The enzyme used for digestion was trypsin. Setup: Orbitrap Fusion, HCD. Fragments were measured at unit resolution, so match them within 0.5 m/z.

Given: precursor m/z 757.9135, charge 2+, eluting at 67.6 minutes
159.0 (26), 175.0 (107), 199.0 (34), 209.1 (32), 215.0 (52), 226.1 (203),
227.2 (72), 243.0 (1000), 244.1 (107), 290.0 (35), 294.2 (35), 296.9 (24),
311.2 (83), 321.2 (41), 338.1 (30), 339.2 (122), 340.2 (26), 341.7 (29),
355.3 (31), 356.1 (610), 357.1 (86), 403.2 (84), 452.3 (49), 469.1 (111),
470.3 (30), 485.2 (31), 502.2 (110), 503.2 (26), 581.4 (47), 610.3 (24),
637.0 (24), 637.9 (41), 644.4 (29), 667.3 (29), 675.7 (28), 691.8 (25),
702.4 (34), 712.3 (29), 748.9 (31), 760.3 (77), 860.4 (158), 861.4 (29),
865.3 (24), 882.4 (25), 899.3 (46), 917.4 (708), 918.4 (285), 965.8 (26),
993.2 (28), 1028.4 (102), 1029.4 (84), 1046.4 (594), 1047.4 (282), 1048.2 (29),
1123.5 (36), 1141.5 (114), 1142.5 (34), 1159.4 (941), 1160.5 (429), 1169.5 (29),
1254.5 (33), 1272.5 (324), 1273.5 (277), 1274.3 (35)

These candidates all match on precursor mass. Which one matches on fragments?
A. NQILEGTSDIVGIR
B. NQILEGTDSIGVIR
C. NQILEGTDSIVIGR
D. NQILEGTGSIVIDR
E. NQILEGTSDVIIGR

D, NQILEGTGSIVIDR.

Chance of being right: 99%
Interpreted peaks: 175.0 [y1], 215.0 [a2], 226.1 [b2-NH3], 243.0 [b2], 290.0 [y2], 338.1 [b3-H2O], 339.2 [b3-NH3], 356.1 [b3], 357.1 [b3 isotope], 403.2 [y3], 469.1 [b4], 470.3 [b4 isotope], 485.2 [y4-NH3], 502.2 [y4], 503.2 [y4 isotope], 702.4 [y6], 748.9 [parent-H2O^2+], 860.4 [y8], 861.4 [y8 isotope], 882.4 [b9-H2O], 917.4 [y9], 918.4 [y9 isotope], 1028.4 [y10-H2O], 1029.4 [y10-H2O isotope], 1046.4 [y10], 1047.4 [y10 isotope], 1141.5 [y11-H2O], 1159.4 [y11], 1160.5 [y11 isotope], 1272.5 [y12], 1273.5 [y12 isotope]